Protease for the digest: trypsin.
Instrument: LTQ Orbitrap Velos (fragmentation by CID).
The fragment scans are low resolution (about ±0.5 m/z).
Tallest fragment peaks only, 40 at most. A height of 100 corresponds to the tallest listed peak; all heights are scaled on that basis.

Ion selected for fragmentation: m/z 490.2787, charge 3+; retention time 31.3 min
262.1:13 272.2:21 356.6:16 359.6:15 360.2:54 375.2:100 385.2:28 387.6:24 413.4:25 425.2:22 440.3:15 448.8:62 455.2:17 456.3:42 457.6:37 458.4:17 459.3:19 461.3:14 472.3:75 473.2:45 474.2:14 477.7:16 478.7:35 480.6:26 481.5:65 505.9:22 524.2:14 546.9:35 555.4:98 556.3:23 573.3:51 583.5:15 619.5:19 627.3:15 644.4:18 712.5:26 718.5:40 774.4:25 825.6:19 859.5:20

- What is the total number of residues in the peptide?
  13 residues.

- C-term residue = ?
  R = arginine.

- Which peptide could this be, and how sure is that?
  1. KLNNLELANVQGR [0.99]

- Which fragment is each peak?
  360.2 → y3
459.3 → y4
573.3 → y5
644.4 → y6
583.5 → b5
712.5 → b6
825.6 → b7
413.4 → b7^2+
448.8 → b8^2+
505.9 → b9^2+
619.5 → b11^2+
555.4 → b10^2+ or y5-H2O

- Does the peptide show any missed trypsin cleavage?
  Total missed: 1 (after K1).